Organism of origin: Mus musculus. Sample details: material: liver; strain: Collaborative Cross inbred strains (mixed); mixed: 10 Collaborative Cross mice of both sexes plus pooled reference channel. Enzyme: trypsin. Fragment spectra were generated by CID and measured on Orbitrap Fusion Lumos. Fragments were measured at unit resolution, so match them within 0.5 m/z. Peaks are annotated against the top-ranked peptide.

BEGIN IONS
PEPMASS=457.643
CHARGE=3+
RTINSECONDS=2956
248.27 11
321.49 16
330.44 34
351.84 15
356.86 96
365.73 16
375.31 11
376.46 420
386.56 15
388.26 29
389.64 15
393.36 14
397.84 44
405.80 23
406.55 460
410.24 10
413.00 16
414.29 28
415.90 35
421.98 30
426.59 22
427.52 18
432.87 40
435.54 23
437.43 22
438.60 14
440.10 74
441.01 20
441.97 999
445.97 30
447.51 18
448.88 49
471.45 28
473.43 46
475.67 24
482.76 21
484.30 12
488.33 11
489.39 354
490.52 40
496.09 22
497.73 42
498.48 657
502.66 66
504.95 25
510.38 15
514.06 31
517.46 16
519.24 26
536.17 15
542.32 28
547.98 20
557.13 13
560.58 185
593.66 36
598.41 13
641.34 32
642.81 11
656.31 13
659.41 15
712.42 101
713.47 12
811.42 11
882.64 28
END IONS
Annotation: 376.46 [y_1], 489.39 [y_2], 560.58 [y_3], 414.29 [b_2], 542.32 [b_4], 712.42 [b_6], 356.86 [b_6++], 406.55 [b_7++], 882.64 [b_8], 441.97 [b_8++], 498.48 [b_9++], 490.52 [y_2 isotope], 713.47 [b_6 isotope]
Likeliest peptide: [+229.1629]-AIAGVAVALK[+229.1629] (prob. 99%)
Modifications: a TMT 6/10/11-plex tag on the N-terminus and a TMT 6/10/11-plex tag on K10 | Elemental formula: C58[13C]8H117N13[15N]2O15 | Monoisotopic mass: 1369.9063 Da | Matched intensity: 74% | Cleavages seen: 6 of 9 | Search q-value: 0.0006 | From protein: Serine hydroxymethyltransferase, cytosolic (Shmt1, P50431) | Residues: 302-311 | Species: Mus musculus | Peptide ends: one end was not made by the enzyme | Residues whose order the peaks leave open: A1-I2, A3-G4, V5-A6